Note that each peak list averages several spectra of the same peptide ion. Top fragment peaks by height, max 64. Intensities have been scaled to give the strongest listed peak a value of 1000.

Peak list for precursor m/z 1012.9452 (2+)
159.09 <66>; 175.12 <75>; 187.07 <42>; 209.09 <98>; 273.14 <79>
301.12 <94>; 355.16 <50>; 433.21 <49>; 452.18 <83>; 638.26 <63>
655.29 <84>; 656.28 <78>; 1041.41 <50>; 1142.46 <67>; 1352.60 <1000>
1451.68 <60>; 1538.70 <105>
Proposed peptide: GENWSVPLTYSENDEER (firm, 99%)
Modified residues: none; Calculated monoisotopic mass: 2023.8759 Da; Bonds covered: 9 of 16; Protein: Type IV methyl-directed restriction enzyme EcoKMcrB subunit (mcrB, P15005); Position in protein: 303-319; Organism: Escherichia coli; Residues whose order the peaks leave open: G1-E2, P7-L8, Y10-D14
What each peak is: {"imm(W)": 159.09, "y1+": 175.12, "b2+": 187.07, "b3+": 301.12, "y3+": 433.21, "b6-H2O+": 655.29, "b6-NH3+": 656.28, "y8+": 1041.41, "y9+": 1142.46, "y11+": 1352.60, "y12+": 1451.68, "y13+": 1538.70}

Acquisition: Sampled organism(s): Escherichia coli. Fragmented by HCD.